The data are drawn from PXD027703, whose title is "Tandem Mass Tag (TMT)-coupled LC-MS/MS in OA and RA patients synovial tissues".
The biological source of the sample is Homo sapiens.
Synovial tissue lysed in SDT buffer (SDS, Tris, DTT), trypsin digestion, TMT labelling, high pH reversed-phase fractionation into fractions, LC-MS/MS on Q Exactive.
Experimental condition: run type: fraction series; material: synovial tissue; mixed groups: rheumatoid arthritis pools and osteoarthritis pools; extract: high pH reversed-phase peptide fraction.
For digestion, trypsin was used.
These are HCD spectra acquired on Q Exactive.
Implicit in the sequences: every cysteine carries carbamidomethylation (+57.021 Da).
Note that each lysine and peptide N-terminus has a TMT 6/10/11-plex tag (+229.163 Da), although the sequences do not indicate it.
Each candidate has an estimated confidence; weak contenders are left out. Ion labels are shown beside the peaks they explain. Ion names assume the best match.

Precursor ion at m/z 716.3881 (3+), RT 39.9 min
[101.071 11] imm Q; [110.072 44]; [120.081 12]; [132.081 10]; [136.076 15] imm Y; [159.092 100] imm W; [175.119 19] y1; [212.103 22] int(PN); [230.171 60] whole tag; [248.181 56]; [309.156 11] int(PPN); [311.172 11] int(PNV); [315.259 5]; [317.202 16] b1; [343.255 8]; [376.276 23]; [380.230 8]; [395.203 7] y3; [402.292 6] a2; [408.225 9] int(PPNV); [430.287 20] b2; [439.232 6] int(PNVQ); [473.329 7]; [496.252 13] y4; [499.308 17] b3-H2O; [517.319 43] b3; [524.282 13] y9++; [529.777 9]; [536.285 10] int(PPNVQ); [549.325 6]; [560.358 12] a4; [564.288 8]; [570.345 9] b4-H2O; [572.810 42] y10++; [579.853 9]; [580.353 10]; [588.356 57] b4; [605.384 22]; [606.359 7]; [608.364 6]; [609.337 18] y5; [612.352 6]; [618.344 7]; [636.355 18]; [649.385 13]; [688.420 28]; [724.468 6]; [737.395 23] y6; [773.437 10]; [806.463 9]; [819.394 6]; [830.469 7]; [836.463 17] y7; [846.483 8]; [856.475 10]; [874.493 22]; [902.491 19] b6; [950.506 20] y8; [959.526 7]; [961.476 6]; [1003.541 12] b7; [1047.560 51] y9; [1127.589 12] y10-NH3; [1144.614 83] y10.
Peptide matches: {"SLSAQWTPPNVQLTGYR": "99%"}
Mods: only the fixed ones
Formula: C94[13C]4H152N25[15N]O28
Calculated mass: 2146.1374 Da
Cleavages seen: 14 of 16
Source protein: Fibronectin (FN1, P02751)
Position in protein: 1828-1844
Protein's organism: Homo sapiens
Measured neutral mass: 2146.142 Da
Order taken from the database: Q5-W6, G15-Y16